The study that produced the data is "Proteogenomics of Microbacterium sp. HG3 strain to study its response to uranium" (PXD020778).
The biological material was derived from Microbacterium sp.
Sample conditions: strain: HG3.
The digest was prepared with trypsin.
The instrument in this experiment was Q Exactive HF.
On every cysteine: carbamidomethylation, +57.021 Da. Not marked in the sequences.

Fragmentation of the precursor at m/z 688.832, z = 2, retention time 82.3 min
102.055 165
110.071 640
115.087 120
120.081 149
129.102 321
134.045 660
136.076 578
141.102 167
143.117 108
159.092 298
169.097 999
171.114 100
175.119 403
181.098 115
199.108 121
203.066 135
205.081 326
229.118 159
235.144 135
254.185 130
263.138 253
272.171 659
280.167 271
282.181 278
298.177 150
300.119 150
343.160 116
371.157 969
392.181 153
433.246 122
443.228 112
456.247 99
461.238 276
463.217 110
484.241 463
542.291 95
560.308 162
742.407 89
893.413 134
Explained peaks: 102.055 -> immonium E | 134.045 -> y1 | 136.076 -> immonium Y | 203.066 -> b2 | 205.081 -> y2 | 280.167 -> int PTV-H2O | 282.181 -> int PAI | 298.177 -> int PTV | 300.119 -> b3 | 343.160 -> a4 | 371.157 -> b4 | 392.181 -> int YVE | 456.247 -> a5 | 461.238 -> int PTVY | 463.217 -> int YVEA | 484.241 -> b5 | 560.308 -> int PTVYV
Likeliest peptide: SDPAIPTVYVEAD, 0.99
PTMs: none; Neutral mass: 1375.649 Da